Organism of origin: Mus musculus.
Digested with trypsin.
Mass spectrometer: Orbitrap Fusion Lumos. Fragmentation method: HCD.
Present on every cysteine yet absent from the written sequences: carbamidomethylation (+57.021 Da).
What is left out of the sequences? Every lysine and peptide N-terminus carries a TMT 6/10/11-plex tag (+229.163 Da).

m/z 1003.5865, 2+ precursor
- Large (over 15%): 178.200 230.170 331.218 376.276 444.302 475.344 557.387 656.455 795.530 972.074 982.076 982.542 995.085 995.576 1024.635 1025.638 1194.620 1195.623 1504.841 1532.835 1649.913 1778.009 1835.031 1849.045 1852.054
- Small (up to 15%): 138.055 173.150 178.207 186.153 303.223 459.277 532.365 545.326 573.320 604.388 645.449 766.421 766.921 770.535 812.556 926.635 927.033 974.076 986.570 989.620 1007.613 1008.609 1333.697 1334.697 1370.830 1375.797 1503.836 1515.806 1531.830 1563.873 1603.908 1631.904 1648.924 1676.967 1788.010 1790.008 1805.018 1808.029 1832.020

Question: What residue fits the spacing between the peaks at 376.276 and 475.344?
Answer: The gap equals 99.068 and corresponds to valine (V), which has a residue mass of 99.068.

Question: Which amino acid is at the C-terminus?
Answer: Lysine [K].

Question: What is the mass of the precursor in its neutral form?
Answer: That works out to 2005.158 Da: (m/z − 1.00728) × 2.

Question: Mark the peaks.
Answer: 230.170 is cleaved tag, 303.223 is a1, 331.218 is b1, 376.276 is y1, 444.302 is b2, 475.344 is y2, 557.387 is b3, 604.388 is y3, 656.455 is b4, 766.421 is b11²⁺, 795.530 is b5-NH3, 812.556 is b5, 982.542 is y6, 995.085 is prec-NH3²⁺, 1007.613 is b7-NH3, 1008.609 is b7-NH3+i, 1024.635 is b7, 1025.638 is b7+i, 1194.620 is y8, 1333.697 is y9-NH3, 1334.697 is y9-NH3+i, 1503.836 is a11, 1531.830 is b11

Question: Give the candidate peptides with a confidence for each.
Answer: TLIVRPDNTYEVK 99%

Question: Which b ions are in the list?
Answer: b1, b2, b3, b4, b5, b7 and b11.

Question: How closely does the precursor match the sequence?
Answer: The error is -1.5 ppm relative to the theoretical m/z of 1003.5880.